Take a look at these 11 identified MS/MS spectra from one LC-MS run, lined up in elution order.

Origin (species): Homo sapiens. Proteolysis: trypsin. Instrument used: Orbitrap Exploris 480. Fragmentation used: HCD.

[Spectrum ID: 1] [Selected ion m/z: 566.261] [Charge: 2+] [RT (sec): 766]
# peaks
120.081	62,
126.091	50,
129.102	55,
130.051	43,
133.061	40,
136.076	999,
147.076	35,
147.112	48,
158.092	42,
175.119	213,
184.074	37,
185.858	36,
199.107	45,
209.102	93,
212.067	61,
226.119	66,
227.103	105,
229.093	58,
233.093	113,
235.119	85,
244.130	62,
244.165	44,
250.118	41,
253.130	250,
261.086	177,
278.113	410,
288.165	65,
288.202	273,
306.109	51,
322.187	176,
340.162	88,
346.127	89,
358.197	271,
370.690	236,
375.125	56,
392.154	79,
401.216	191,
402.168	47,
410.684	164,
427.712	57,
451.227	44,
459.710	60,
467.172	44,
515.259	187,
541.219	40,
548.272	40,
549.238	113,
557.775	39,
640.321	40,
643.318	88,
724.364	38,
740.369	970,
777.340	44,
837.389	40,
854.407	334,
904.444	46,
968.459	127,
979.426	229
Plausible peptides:
1) YNNPQNPER: 0.99
Labelled peaks:
imm. Y: 136.076
y1-NH3: 158.092
y1: 175.119
int PE-CO: 199.107
int PQ: 226.119
int PE: 227.103
int NN: 229.093
a2: 250.118
b2-NH3: 261.086
b2: 278.113
int NPQ: 340.162
y6^2: 370.690
b3-NH3: 375.125
b3: 392.154
y3: 401.216
y7^2: 427.712
y4: 515.259
y5: 643.318
y6: 740.369
y7-NH3: 837.389
y7: 854.407
y8: 968.459

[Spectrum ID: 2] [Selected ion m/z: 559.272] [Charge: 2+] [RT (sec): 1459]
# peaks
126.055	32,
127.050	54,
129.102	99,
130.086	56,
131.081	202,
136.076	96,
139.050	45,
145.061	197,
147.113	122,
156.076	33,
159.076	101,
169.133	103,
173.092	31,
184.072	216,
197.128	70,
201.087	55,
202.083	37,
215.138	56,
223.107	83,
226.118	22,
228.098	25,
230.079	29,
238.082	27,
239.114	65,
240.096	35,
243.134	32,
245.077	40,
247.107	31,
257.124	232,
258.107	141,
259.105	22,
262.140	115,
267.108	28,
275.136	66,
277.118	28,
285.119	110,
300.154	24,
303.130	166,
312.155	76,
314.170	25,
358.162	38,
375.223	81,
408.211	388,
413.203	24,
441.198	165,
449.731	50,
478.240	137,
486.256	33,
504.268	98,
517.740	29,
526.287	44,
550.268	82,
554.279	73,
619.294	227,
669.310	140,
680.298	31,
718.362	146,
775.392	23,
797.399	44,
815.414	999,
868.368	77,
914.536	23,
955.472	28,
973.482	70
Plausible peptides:
1) GSGTPVDELDK: 0.99
Labelled peaks:
b2-H2O: 127.050
y1-H2O: 129.102
y1-NH3: 130.086
int GT-CO: 131.081
b2: 145.061
y1: 147.113
int GT: 159.076
int PV-CO: 169.133
b3-H2O: 184.072
int PV: 197.128
b3: 202.083
int EL-CO: 215.138
int EL: 243.134
int DE: 245.077
y2: 262.140
a4: 275.136
b4-H2O: 285.119
b4: 303.130
int PVD: 312.155
int DEL: 358.162
y3: 375.223
y7^2: 408.211
int TPVD: 413.203
int PVDE: 441.198
y8-H2O^2: 449.731
y9-H2O^2: 478.240
y4-H2O: 486.256
y4: 504.268
parent-H2O^2: 550.268
int PVDEL: 554.279
y5: 619.294
int PVDELD: 669.310
y6: 718.362
y7-H2O: 797.399
y7: 815.414
y9-H2O: 955.472
y9: 973.482

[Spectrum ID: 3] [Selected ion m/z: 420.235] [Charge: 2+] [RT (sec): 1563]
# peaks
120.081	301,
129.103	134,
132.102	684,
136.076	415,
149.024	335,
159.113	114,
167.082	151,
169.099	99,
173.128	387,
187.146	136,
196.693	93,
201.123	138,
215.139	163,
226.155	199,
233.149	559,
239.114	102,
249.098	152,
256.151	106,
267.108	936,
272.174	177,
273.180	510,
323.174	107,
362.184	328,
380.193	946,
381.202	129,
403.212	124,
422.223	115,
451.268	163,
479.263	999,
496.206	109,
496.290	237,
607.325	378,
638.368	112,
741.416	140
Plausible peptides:
1) HEIVQTL: 0.98
Labelled peaks:
y1: 132.102
y2-H2O: 215.139
y2: 233.149
a2: 239.114
b2-H2O: 249.098
b2: 267.108
b3-H2O: 362.184
b3: 380.193
a4: 451.268
b4: 479.263
b5: 607.325

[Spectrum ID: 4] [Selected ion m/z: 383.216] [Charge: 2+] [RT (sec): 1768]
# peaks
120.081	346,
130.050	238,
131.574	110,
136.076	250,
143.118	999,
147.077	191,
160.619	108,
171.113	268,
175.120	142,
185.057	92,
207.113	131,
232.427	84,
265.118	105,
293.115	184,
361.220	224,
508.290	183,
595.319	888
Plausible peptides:
1) GLSFSVR: 0.98
Labelled peaks:
imm. F: 120.081
a2: 143.118
b2: 171.113
y1: 175.120
y3: 361.220
y4: 508.290
y5: 595.319

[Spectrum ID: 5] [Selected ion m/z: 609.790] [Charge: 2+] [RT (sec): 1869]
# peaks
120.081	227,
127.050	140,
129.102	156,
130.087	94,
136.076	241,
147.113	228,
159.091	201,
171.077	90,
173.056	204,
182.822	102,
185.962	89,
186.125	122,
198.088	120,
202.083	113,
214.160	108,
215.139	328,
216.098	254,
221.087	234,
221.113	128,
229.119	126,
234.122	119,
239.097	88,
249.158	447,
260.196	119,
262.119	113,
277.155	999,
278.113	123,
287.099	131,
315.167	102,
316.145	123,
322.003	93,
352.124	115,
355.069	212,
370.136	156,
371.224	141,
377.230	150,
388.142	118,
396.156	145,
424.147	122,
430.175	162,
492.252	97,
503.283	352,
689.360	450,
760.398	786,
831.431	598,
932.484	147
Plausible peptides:
1) GDNTAAWDQLK: 0.99
Labelled peaks:
y1-H2O: 129.102
y1-NH3: 130.087
y1: 147.113
imm. W: 159.091
b2: 173.056
y2: 260.196
b3: 287.099
b4-H2O: 370.136
y3-NH3: 371.224
b4: 388.142
int WDQ: 430.175
y4: 503.283
y5: 689.360
y6: 760.398
y7: 831.431
y8: 932.484

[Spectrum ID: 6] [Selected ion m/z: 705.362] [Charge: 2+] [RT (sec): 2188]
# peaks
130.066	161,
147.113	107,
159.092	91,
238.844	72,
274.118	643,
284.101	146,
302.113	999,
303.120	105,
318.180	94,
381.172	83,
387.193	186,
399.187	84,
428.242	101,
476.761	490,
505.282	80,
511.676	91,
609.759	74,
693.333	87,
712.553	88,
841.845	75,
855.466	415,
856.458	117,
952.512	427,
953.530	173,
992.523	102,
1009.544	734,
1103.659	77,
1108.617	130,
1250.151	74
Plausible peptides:
1) DWVGPPNNNGVIK: 0.90
Labelled peaks:
y1: 147.113
imm. W: 159.092
a2: 274.118
b2-H2O: 284.101
b2: 302.113
y8^2: 428.242
y9^2: 476.761
y10^2: 505.282
y8: 855.466
y9: 952.512
y10-NH3: 992.523
y10: 1009.544
y11: 1108.617

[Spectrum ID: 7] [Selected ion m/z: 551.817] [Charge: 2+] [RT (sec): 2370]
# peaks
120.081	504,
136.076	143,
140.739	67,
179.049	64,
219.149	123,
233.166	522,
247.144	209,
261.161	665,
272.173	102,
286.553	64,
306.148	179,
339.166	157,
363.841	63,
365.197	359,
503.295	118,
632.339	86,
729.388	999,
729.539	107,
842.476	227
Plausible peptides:
1) FLLPESQIR: 0.99
Labelled peaks:
imm. F: 120.081
a2: 233.166
b2: 261.161
y6^2: 365.197
y4: 503.295
y5: 632.339
y6: 729.388
y7: 842.476

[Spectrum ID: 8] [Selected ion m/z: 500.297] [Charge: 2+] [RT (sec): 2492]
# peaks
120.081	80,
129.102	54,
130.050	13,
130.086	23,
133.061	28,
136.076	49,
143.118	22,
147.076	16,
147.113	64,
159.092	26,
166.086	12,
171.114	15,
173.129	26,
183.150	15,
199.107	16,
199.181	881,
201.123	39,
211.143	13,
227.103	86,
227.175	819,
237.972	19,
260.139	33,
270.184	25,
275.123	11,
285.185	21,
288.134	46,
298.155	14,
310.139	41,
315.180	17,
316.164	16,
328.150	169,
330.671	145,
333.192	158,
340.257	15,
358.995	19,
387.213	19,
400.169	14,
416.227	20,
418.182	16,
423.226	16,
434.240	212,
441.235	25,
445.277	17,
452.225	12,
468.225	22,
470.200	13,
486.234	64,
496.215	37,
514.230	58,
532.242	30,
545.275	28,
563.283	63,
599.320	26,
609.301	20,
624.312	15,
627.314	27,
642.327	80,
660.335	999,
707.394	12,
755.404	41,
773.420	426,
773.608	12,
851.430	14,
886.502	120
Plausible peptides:
1) ILIPETWK: 0.99
Labelled peaks:
y1-H2O: 129.102
y1-NH3: 130.086
y1: 147.113
imm. W: 159.092
int IP-CO: 183.150
int PE-CO: 199.107
a2: 199.181
int IP: 211.143
int PE: 227.103
b2: 227.175
int TW-CO: 260.139
int TW: 288.134
int PET-H2O: 310.139
y2-H2O: 315.180
y2-NH3: 316.164
int PET: 328.150
y5^2: 330.671
y2: 333.192
b3: 340.257
y6^2: 387.213
y3-H2O: 416.227
y3: 434.240
int IPET: 441.235
int PETW: 514.230
y4-H2O: 545.275
y4: 563.283
y5-H2O: 642.327
y5: 660.335
y6-H2O: 755.404
y6: 773.420
y7: 886.502

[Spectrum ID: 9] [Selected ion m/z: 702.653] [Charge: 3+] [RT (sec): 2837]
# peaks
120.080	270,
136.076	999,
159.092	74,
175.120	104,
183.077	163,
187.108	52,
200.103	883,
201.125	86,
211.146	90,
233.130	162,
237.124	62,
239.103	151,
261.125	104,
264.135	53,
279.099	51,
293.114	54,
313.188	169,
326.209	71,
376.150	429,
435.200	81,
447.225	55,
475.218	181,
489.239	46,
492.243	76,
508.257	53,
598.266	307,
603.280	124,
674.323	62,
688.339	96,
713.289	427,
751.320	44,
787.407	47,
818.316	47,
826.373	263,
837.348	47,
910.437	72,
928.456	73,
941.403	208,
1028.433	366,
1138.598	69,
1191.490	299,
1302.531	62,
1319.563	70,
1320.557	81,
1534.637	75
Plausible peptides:
1) AQIPYDVQYSDIDYMER: 0.99
Labelled peaks:
imm. Y: 136.076
y1: 175.120
b2-NH3: 183.077
b2: 200.103
int IP: 211.146
int PY-CO: 233.130
int PY: 261.125
int YD: 279.099
b3: 313.188
int PYD: 376.150
y3: 435.200
int PYDV: 475.218
y4: 598.266
int PYDVQ: 603.280
b6: 688.339
y5: 713.289
b7: 787.407
y6: 826.373
y7: 941.403
y8: 1028.433
y9: 1191.490
y10-NH3: 1302.531
y10: 1319.563
y10 iso1: 1320.557

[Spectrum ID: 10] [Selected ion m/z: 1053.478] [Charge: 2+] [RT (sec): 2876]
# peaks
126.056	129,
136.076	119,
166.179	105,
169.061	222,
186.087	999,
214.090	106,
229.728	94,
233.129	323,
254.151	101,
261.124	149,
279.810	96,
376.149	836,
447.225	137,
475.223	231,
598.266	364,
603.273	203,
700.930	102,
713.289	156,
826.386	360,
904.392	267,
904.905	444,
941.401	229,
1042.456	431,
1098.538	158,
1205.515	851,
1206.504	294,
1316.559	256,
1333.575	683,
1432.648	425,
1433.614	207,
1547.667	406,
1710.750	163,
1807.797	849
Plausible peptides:
1) ANIPYDVQYTDIDYMER: 0.99
Labelled peaks:
imm. Y: 136.076
b2-NH3: 169.061
b2: 186.087
int PY-CO: 233.129
int PY: 261.124
int PYD: 376.149
int PYDV: 475.223
y4: 598.266
int PYDVQ: 603.273
y5: 713.289
y6: 826.386
y14^2: 904.392
y7: 941.401
y8: 1042.456
y9: 1205.515
y10-NH3: 1316.559
y10: 1333.575
y11: 1432.648
y12: 1547.667
y13: 1710.750
y14: 1807.797

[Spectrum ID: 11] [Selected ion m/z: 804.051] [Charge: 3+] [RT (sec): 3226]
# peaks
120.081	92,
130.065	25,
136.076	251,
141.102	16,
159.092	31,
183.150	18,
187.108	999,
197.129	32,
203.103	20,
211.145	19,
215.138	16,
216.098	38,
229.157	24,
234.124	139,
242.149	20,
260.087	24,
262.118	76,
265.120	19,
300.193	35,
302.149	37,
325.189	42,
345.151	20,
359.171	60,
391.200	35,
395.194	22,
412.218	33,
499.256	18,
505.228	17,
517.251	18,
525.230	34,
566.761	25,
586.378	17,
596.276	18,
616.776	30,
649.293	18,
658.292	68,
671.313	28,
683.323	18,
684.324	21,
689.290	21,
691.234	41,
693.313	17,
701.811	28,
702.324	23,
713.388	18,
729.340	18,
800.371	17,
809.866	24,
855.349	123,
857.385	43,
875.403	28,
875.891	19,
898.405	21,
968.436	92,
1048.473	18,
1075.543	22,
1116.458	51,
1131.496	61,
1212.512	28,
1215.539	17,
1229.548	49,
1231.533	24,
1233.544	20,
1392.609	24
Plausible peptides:
1) NFPPSQDASGDLYTTSSQLTLPA: 0.90
Labelled peaks:
imm. F: 120.081
imm. Y: 136.076
int LP-CO: 183.150
y2: 187.108
int LT-H2O: 197.129
int TT: 203.103
int LP: 211.145
int LT: 215.138
int SQ: 216.098
a2: 234.124
int QL: 242.149
int SGD: 260.087
b2: 262.118
int YT: 265.120
y3: 300.193
b3: 359.171
int PPSQD: 525.230
b6: 671.313
b8: 857.385
b11: 1116.458
b12-NH3: 1212.512
b12: 1229.548
b13: 1392.609